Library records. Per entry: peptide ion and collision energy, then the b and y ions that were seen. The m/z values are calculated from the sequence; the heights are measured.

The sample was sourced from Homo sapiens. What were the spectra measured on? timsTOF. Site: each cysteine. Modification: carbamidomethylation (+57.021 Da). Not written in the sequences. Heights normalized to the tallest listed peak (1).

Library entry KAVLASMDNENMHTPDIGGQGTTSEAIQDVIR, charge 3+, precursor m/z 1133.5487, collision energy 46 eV
200.1394 0.70 [b2]
299.2078 0.95 [b3]
387.2714 1.00 [y3]
412.2918 0.43 [b4]
483.3289 0.52 [b5]
701.4014 0.43 [b7]
737.8784 0.87 [y14^2]
771.8556 0.71 [b14^2]
816.4284 0.68 [b8]
822.9312 0.74 [y16^2]
928.9711 0.50 [y18^2]
930.4713 0.41 [b9]
1030.5527 0.64 [y9]
1048.0244 0.51 [y20^2]
1134.5228 0.68 [b22^2]
1542.7040 0.49 [b14]

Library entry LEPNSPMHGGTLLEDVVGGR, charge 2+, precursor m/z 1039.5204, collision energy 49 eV
487.2987 0.33 [y5]
602.3256 0.33 [y6]
731.3682 1.00 [y7]
769.3549 0.38 [b7]
957.5364 0.50 [y9]
963.4353 0.38 [b9]
1172.6270 0.20 [y12]
1309.6859 0.35 [y13]
1347.6726 0.74 [b13]

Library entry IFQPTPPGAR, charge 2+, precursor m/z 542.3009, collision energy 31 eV
389.2183 0.34 [b3]
400.2303 0.22 [y4]
497.2831 0.32 [y5]
598.3307 0.63 [y6]
695.3835 1.00 [y7]
823.4421 0.10 [y8]
838.4457 0.20 [b8]
970.5105 0.41 [y9]

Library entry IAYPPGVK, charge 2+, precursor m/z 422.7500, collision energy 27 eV
303.2027 0.58 [y3]
348.1918 0.60 [b3]
400.2554 0.21 [y4]
497.3082 1.00 [y5]
542.2973 0.73 [b5]
731.4086 0.42 [y7]

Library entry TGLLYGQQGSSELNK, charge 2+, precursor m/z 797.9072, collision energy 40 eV
261.1557 0.62 [y2]
374.2398 1.00 [y3]
503.2824 0.41 [y4]
733.3879 0.51 [b7]
734.3679 0.82 [y7]
1092.5320 0.14 [b11]
1221.5746 0.29 [b12]
1334.6587 0.32 [b13]